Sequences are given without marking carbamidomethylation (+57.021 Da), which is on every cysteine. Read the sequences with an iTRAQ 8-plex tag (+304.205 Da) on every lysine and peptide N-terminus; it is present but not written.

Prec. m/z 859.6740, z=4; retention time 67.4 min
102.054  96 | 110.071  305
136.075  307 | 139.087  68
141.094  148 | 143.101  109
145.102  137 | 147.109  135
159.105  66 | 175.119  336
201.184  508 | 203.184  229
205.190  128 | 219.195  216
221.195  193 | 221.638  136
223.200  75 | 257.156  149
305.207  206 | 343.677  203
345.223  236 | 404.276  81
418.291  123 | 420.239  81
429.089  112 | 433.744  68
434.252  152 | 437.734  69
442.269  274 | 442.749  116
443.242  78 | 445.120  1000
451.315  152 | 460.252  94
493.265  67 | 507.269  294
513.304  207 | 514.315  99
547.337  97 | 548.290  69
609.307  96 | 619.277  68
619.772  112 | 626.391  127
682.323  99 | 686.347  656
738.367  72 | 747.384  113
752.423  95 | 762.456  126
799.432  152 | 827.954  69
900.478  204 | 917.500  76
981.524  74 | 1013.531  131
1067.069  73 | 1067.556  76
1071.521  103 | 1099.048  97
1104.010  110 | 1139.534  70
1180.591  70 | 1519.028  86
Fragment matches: 175.119: y1 | 345.223: y3 | 460.252: y4 | 686.347: y6 | 343.677: y6^2 | 799.432: y7 | 900.478: y8 | 442.269: b1 | 221.638: b1^2 | 513.304: b2 | 257.156: b2^2 | 626.391: b3 | 442.749: b6^2 | 1013.531: b7 | 507.269: b7^2 | 752.423: b5-H2O | 433.744: b6-H2O^2 | 102.054: Imm-E | 110.071: Imm-H | 136.075: Imm-Y | 305.207: tag ion | 514.315: b2+i
Potential peptides:
- HAIGSNEYGEM[Oxidation]EPERLAAM[Oxidation]LTLPEDVAR | 0.90
Formula: C139[13C]7H235N40[15N]O50S2
Error: -2.4 ppm
Share of listed intensity explained: 44%
Backbone bonds with an ion: 11 of 27
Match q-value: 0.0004
Protein match: [Pyruvate dehydrogenase [acetyl-transferring]]-phosphatase 2, mitochondrial (Pdp2, O88484)
Protein positions: 478-505
Measured neutral mass: 3434.667 Da
Residues the ladder does not order: G4-N6, Y8-L20, P23-E24, V26-A27

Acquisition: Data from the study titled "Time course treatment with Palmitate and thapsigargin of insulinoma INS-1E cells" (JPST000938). The sample derives from Rattus rattus. Conditions of this sample: material: INS-1E insulinoma cells; strain: INS-1E. Proteins were cut into peptides with trypsin. MS/MS on LTQ Orbitrap Velos, fragmentation by HCD.